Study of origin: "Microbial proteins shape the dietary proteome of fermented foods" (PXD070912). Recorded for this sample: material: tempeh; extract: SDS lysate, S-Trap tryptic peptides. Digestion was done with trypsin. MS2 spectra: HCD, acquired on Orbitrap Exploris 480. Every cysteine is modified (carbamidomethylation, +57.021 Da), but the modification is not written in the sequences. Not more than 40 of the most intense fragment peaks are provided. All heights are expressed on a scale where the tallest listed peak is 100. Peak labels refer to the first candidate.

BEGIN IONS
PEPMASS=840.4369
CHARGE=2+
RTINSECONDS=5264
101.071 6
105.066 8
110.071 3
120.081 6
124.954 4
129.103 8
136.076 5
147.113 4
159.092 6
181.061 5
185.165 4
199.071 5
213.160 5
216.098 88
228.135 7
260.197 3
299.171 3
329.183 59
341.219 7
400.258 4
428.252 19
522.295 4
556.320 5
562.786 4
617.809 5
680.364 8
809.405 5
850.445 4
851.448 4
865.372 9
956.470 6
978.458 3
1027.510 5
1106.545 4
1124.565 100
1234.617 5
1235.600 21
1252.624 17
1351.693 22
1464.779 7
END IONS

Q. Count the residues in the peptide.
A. 15 residues in total.

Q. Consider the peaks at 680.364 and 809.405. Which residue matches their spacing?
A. Spacing 129.041 -> glutamate (E), residue mass 129.043.

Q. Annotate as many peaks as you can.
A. [(147.113, "y1 +K"), (260.197, "y2 +L"), (522.295, "y4 +FD"), (680.364, "y6 +SA"), (809.405, "y7 +E"), (956.470, "y8 +F"), (1027.510, "y9 +A"), (1124.565, "y10 +P"), (562.786, "y10^2+"), (1252.624, "y11 +Q"), (1351.693, "y12 +V"), (1464.779, "y13 +I"), (216.098, "b2 +SQ"), (329.183, "b3 +I"), (428.252, "b4 +V"), (129.103, "y1-H2O"), (1106.545, "y10-H2O"), (1234.617, "y11-H2O"), (1235.600, "y11-NH3"), (617.809, "y11-H2O^2+"), (199.071, "b2-NH3"), (400.258, "a4"), (185.165, "int(IV-CO)"), (213.160, "int(IV)"), (228.135, "int(VQ)"), (341.219, "int(QIV)"), (101.071, "immonium Q"), (120.081, "immonium F")]

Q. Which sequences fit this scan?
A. SQIVQPAFESAFDLK - 0.99

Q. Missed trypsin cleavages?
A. Zero missed sites.

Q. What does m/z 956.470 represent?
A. The peak at m/z 956.470 comes from y8, that is, the last 8 residues (FESAFDLK), charge 1+.

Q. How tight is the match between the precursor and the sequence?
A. The mass error is +1.6 ppm, as the calculated m/z is 840.4356.